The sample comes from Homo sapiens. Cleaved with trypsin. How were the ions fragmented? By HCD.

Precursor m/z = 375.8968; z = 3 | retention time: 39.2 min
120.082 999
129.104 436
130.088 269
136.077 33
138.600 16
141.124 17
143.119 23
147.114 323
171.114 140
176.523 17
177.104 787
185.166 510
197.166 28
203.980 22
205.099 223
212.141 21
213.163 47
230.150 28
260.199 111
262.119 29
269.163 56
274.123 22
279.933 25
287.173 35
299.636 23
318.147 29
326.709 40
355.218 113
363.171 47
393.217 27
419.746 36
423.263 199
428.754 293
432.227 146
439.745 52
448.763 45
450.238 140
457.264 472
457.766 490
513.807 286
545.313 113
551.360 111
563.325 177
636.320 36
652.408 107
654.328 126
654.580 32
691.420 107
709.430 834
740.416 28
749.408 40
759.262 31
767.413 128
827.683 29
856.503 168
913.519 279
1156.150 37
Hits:
#1 VLGFGTKYLK, 99%
PTMs: none; Calculated monoisotopic mass: 1124.6594 Da; Precursor mass error: +8.1 ppm; Explained intensity: 87%; Cleavages seen: 9 of 9; Protein's organism: Homo sapiens; Observed mass: 1124.669 Da; Order not fixed by the main ion series: none
What each peak is:
- imm F, 120.082
- y1-H2O, 129.104
- y1-NH3, 130.088
- imm Y, 136.077
- internal LG-CO, 143.119
- y1, 147.114
- internal LG, 171.114
- internal GF-CO, 177.104
- a2, 185.166
- internal GF, 205.099
- internal TK-H2O, 212.141
- b2, 213.163
- internal TK, 230.150
- y2, 260.199
- internal GFG, 262.119
- internal GTK-H2O, 269.163
- internal GTK, 287.173
- y5++, 326.709
- y6++, 355.218
- internal GFGT, 363.171
- internal TKY, 393.217
- y7-H2O++, 419.746
- y3, 423.263
- y7++, 428.754
- internal GTKY, 450.238
- y8++, 457.264
- y8++ isotope, 457.766
- y9++, 513.807
- y4, 551.360
- y5, 652.408
- y6-H2O, 691.420
- y6, 709.430
- y7, 856.503
- y8, 913.519